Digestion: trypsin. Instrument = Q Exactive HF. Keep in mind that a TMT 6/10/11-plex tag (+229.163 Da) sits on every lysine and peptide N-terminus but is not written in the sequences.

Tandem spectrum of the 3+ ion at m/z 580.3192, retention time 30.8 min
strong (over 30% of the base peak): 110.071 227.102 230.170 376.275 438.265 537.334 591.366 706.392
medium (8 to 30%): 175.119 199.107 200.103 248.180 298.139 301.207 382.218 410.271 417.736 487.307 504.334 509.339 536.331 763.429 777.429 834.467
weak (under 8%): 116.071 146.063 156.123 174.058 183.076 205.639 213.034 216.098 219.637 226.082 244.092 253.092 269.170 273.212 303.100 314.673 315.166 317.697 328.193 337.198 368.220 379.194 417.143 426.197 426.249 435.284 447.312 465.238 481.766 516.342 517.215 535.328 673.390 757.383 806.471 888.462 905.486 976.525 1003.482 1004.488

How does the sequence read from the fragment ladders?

The precursor at m/z 580.3192, charge 3+, has a neutral mass of 1737.936 Da.

From a start of water plus a proton (19.018), the y ions read from the C-terminal end:
y1 376.275: +357.257 = K(+229.16)
y2 504.334: +128.059 = Q
y3 591.366: +87.032 = S
y4 706.392: +115.026 = D
y5 777.429: +71.037 = A
y6 905.486: +128.057 = Q
y7 976.525: +71.039 = A
From the last y ion up to MH+: 762.42 = an unassigned stretch

The b-ion series, read from the N-terminus, with a start of 1.007 (one proton):
b1 301.207: +300.200 = A with the terminal +229.16
b2 438.265: +137.058 = H
b3 537.334: +99.069 = V
b5 763.429: +226.095 = possibly E + P (order not shown)
b6 834.467: +71.038 = A

Reading, N- to C-terminus: AHV[226.095]AQADSQK (unresolved stretches are given as masses).

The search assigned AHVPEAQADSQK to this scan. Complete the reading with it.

- PE: calculated 226.095, observed 226.095
The peptide's calculated mass is 1737.942 Da.

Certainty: very high
Peak identities: 376.28 (y1) | 504.33 (y2) | 591.37 (y3) | 706.39 (y4) | 777.43 (y5) | 905.49 (y6) | 976.53 (y7) | 301.21 (b1) | 438.27 (b2) | 219.64 (b2(2+)) | 537.33 (b3) | 269.17 (b3(2+)) | 317.70 (b4(2+)) | 763.43 (b5) | 382.22 (b5(2+)) | 834.47 (b6) | 417.74 (b6(2+)) | 481.77 (b7(2+)) | 487.31 (y2-NH3) | 888.46 (y6-NH3) | 273.21 (a1) | 410.27 (a2) | 509.34 (a3) | 806.47 (a6) | 199.11 (int. PE-CO) | 200.10 (int. AQ) | 216.10 (int. SQ) | 227.10 (int. PE) | 298.14 (int. PEA) | 426.20 (int. PEAQ) | 110.07 (imm H) | 230.17 (cleaved tag)